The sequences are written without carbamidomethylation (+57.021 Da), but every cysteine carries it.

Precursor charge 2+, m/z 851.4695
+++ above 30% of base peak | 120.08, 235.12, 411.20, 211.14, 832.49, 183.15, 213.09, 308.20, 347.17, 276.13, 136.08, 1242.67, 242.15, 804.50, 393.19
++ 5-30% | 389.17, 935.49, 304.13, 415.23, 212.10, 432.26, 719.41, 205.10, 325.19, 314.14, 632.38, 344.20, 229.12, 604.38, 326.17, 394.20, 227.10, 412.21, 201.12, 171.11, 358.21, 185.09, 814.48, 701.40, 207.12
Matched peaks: 120.08 (immonium F), 411.20 (y4), 308.20 (LPP internal), 347.17 (b4), 276.13 (AFG internal), 1242.67 (y12), 393.19 (y4-H2O), 935.49 (y9), 415.23 (FGLP internal), 325.19 (LPN internal), 314.14 (y3), 632.38 (PPLPNI internal)
ID: AAFGLPPLPNISLPHSA (90%)
Mods: none | Theoretical neutral mass: 1700.9250 Da | Intensity explained: 37% | Bond coverage: 5 of 16 | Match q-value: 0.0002 | Source protein: YkgJ family cysteine cluster protein (PMI1941, B4F098) | Location: 101-117 | Organism: Proteus mirabilis | Neutral mass: 1700.924 Da | Residues the ladder does not order: A1-G4, P6-L8, P9-L13, H15-A17

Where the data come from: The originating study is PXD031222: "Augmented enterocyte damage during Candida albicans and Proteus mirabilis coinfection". The study's record names Candida albicans and Proteus mirabilis HI4320. Sample details: strain: HI4320; medium: KBM cell culture medium; treatment: none (unconditioned medium); time: 5 h. Protease for the digest: trypsin. MS used: Q Exactive HF.